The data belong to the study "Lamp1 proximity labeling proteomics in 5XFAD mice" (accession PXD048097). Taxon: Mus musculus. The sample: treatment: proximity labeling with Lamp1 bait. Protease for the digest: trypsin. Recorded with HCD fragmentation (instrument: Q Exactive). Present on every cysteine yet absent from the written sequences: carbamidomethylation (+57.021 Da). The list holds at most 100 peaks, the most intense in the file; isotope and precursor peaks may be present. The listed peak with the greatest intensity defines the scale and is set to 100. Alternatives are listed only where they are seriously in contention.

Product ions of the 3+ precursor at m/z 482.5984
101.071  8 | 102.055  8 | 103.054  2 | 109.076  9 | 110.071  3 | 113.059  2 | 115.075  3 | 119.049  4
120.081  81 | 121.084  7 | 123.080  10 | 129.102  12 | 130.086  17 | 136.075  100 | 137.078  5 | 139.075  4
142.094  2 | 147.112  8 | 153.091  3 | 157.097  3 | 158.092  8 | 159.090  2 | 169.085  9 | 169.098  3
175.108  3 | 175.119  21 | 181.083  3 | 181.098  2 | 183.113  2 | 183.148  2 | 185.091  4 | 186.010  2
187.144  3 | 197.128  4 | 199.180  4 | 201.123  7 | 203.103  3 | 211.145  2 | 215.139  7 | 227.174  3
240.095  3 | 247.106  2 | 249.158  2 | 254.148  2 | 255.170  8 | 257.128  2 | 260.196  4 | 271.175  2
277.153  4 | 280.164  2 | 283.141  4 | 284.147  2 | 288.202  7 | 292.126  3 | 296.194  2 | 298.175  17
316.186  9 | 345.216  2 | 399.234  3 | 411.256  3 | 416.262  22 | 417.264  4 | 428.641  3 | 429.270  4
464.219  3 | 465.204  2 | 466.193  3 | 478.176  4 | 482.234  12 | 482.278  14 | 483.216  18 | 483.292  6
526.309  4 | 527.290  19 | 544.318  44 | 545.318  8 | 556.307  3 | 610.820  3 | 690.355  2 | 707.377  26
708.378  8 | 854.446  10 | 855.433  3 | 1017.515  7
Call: TTLLYFYQQLR (prob. 99%)
Molecular formula: C69H104N16O18 | Calculated mass: 1444.7715 Da | Intensity explained: 67% | Backbone bonds with an ion: 9 of 10 | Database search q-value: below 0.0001 | Measured neutral mass: 1444.773 Da | Stretches of unproven order: none
Ion assignments: 101.071: immonium Q | 120.081: immonium F | 121.084: immonium F 13C | 136.075: immonium Y | 137.078: immonium Y 13C | 158.092: y1-NH3 | 175.108: a2 | 175.119: y1 | 185.091: b2-H2O | 187.144: int TL-CO | 197.128: int TL-H2O | 199.180: int LL-CO | 203.103: b2 | 215.139: int TL | 227.174: int LL | 249.158: int LY-CO | 271.175: y2-NH3 | 277.153: int LY | 288.202: y2 | 292.126: int YQ | 298.175: b3-H2O | 316.186: b3 | 399.234: y3-NH3 | 411.256: b4-H2O | 416.262: y3 | 417.264: y3 13C | 429.270: b4 | 526.309: y4-H2O | 527.290: y4-NH3 | 544.318: y4 | 545.318: y4 13C | 690.355: y5-NH3 | 707.377: y5 | 708.378: y5 13C | 854.446: y6 | 1017.515: y7